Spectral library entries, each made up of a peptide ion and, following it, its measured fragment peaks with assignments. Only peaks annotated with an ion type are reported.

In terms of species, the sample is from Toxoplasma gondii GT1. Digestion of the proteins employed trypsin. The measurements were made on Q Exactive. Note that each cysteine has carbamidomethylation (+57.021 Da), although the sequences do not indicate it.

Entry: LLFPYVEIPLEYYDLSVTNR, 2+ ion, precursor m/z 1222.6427
[199.179,0.05] [a2] / [227.175,0.08] [b2] / [229.118,0.02] [int(VE)] / [233.129,0.08] [int(PY-CO)] / [245.128,0.02] [int(FP)] / [261.123,0.14] [int(PY)] / [360.192,0.13] [int(PYV)] / [390.208,0.04] [y3]
[408.190,0.03] [int(FPY)] / [489.230,0.27] [int(PYVE)] / [507.261,0.02] [int(FPYV)] / [576.307,0.05] [y5] / [602.319,0.14] [int(PYVEI)] / [634.353,0.02] [b5] / [689.392,0.12] [y6] / [699.364,0.02] [int(PYVEIP)]
[705.430,0.02] [a6] / [715.403,0.09] [b6-H2O] / [733.419,0.02] [b6] / [804.415,0.04] [y7] / [862.464,0.07] [b7] / [967.475,0.04] [y8] / [1130.546,0.08] [y9] / [1259.599,0.04] [y10]
[1372.655,0.03] [y11] / [1451.727,0.03] [y12-H2O] / [1452.698,0.02] [y12-NH3] / [1453.693,0.02] [y12-NH3 M+1] / [1469.724,1.00] [y12] / [1582.807,0.10] [y13] / [1583.816,0.12] [y13 M+1] / [1694.822,0.03] [y14-NH3]
[1711.846,0.14] [y14] / [1810.905,0.05] [y15] / [2071.015,0.06] [y17]
Confidence: high, 99%

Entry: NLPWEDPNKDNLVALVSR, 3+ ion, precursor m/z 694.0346
[159.091,0.19] [immonium W] / [175.119,0.19] [y1] / [200.139,1.00] [a2] / [228.134,0.19] [b2] / [245.125,0.07] [y2-NH3] / [256.143,0.25] [int(PW-CO)] / [262.151,0.10] [y2] / [284.140,0.32] [int(PW)]
[343.160,0.06] [int(DNL)] / [361.219,0.17] [y3] / [413.182,0.18] [int(PWE)] / [474.304,0.18] [y4] / [528.207,0.41] [int(PWED)] / [545.340,0.81] [y5] / [614.854,0.06] [y11^2] / [618.320,0.07] [y16^3]
[644.409,0.54] [y6] / [654.375,0.07] [y12-H2O^2] / [654.866,0.08] [y12-NH3^2] / [663.381,0.36] [y12^2] / [682.353,0.08] [int(PNKDNL)] / [720.894,0.11] [y13^2] / [757.492,0.10] [y7] / [776.416,0.07] [y14-H2O^2]
[785.417,0.12] [y14^2] / [871.533,0.18] [y8] / [878.455,0.19] [y15^2] / [926.978,0.60] [y16^2] / [986.561,0.27] [y9] / [1114.656,0.08] [y10] / [1325.749,0.35] [y12] / [1440.788,0.09] [y13]
Confidence: high, 99%

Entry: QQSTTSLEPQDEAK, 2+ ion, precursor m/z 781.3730
[129.102,0.18] [y1-H2O] / [147.113,0.09] [y1] / [218.150,0.11] [y2] / [226.119,0.06] [int(PQ)] / [239.114,0.13] [b2-H2O] / [240.097,0.20] [b2-NH3] / [257.124,0.11] [b2] / [327.129,0.07] [b3-NH3]
[329.182,0.06] [y3-H2O] / [341.145,0.09] [int(PQD)] / [347.192,0.06] [y3] / [462.219,0.07] [y4] / [470.185,0.10] [int(EPQD)] / [541.227,0.08] [int(PQDEA)] / [669.322,0.06] [y6-H2O] / [687.331,1.00] [y6]
[728.354,0.57] [b7-H2O] / [772.366,0.49] [p-H2O^2] / [798.366,0.13] [y7-H2O] / [816.374,0.26] [y7] / [857.401,0.19] [b8-H2O] / [929.462,0.16] [y8] / [1016.490,0.27] [y9] / [1117.540,0.24] [y10]
[1197.545,0.06] [b11-H2O] / [1218.579,0.07] [y11] / [1305.619,0.24] [y12] / [1326.579,0.05] [b12-H2O]
Confidence: high, 99%